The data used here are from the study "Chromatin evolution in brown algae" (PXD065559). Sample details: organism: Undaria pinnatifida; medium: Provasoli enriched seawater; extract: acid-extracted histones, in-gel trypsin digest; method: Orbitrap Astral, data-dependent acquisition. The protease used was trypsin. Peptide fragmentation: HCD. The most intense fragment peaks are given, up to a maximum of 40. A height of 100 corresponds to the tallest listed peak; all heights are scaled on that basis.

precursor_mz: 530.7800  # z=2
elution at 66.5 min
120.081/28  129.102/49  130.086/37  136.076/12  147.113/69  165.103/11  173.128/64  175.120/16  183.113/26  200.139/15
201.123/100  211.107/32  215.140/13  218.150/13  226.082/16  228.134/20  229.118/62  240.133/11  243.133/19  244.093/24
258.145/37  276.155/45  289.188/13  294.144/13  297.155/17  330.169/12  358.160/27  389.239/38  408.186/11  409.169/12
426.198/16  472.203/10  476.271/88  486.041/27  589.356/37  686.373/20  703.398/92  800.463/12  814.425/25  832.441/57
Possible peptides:
  [Formyl]-SLENLSLEK [90%]
Mods: formylation on the N-terminus
Theoretical neutral mass: 1059.5448 Da
Mass error: +0.6 ppm
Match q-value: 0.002
Neutral mass: 1059.545 Da
Residues whose order the peaks leave open: S1-L2
Peak identities:
120.081/28(?)  129.102/49(y(1)-H2O)  130.086/37(y(1)-NH3)  136.076/12(?)  147.113/69(y(1))  165.103/11(?)  173.128/64(?)  175.120/16(?)  183.113/26(?)  200.139/15(NL-CO internal)
201.123/100(a(2))  211.107/32(b(2)-H2O)  215.140/13(LE-CO internal)  218.150/13(?)  226.082/16(EN-H2O internal)  228.134/20(NL internal)  229.118/62(b(2))  240.133/11(?)  243.133/19(LE internal)  244.093/24(EN internal)
258.145/37(y(2)-H2O)  276.155/45(y(2))  289.188/13(?)  294.144/13(?)  297.155/17(?)  330.169/12(a(3))  358.160/27(b(3))  389.239/38(y(3))  408.186/11(?)  409.169/12(?)
426.198/16(?)  472.203/10(b(4))  476.271/88(y(4))  486.041/27(?)  589.356/37(y(5))  686.373/20(y(6)-NH3)  703.398/92(y(6))  800.463/12(?)  814.425/25(y(7)-H2O)  832.441/57(y(7))